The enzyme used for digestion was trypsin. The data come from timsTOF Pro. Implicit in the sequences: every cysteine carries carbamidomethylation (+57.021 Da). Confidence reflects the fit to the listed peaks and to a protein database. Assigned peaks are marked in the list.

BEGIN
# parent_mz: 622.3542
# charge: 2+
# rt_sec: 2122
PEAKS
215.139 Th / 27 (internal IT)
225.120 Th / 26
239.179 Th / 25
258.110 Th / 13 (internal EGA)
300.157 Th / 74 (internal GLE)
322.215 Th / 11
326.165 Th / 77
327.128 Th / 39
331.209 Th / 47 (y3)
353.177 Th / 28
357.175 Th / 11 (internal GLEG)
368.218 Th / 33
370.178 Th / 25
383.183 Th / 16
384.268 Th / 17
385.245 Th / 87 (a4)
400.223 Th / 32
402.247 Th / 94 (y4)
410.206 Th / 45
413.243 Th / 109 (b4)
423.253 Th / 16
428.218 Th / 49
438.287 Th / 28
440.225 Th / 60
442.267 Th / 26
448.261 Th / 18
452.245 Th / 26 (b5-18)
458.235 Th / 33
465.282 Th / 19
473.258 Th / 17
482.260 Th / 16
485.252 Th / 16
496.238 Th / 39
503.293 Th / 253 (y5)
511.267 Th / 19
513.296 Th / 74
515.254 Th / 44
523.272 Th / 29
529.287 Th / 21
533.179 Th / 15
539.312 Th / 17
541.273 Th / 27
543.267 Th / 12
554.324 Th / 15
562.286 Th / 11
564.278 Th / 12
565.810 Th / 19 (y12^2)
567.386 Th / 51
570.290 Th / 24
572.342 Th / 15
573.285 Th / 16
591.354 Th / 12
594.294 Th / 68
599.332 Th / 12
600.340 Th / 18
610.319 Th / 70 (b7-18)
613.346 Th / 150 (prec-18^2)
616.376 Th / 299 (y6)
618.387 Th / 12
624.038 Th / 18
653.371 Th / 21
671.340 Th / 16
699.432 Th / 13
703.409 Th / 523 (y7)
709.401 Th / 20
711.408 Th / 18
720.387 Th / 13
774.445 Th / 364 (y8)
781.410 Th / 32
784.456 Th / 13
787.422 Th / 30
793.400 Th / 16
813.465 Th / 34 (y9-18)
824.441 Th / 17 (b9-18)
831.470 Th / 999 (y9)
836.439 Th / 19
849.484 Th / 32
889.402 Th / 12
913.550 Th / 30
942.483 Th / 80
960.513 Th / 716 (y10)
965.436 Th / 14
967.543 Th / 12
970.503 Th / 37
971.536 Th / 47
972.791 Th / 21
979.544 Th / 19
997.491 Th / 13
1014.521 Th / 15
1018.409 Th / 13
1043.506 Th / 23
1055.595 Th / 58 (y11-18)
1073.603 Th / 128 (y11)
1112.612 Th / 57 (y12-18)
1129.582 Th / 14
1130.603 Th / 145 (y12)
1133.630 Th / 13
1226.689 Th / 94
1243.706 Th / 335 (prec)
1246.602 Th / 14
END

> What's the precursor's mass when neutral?
Mass (neutral) 1242.694 Da, computed as (m/z − 1.00728) × 2.

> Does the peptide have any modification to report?
No modifications to list.

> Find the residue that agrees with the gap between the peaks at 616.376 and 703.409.
Gap of 87.033 observed, consistent with residue mass 87.032 for serine (S).

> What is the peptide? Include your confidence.
LGLEGASITAVGR [0.99]